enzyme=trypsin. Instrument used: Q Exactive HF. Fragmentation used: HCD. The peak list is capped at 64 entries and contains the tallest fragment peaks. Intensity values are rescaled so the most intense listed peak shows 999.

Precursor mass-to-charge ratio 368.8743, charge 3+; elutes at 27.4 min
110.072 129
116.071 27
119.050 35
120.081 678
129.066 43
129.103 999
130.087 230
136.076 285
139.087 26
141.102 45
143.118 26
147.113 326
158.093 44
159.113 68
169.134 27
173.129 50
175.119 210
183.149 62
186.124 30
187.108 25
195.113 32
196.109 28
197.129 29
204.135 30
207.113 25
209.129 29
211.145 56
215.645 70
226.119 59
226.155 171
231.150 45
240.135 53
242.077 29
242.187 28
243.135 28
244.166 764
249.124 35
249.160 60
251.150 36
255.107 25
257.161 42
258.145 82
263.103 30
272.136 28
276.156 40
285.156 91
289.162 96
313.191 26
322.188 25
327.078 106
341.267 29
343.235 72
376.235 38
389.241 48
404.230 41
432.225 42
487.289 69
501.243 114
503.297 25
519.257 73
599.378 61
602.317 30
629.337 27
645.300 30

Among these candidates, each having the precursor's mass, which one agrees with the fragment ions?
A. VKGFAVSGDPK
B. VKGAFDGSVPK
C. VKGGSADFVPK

The peptide is VKGAFDGSVPK (B).

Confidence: very high, 98%
Fragment assignments: 120.081 is F immonium, 129.103 is y1-H2O, 130.087 is y1-NH3, 147.113 is y1, 211.145 is b2-NH3, 226.155 is y2-H2O, 244.166 is y2, 257.161 is int(KGA), 343.235 is y3, 404.230 is int(KGAF), 487.289 is y5, 503.297 is b5, 602.317 is y6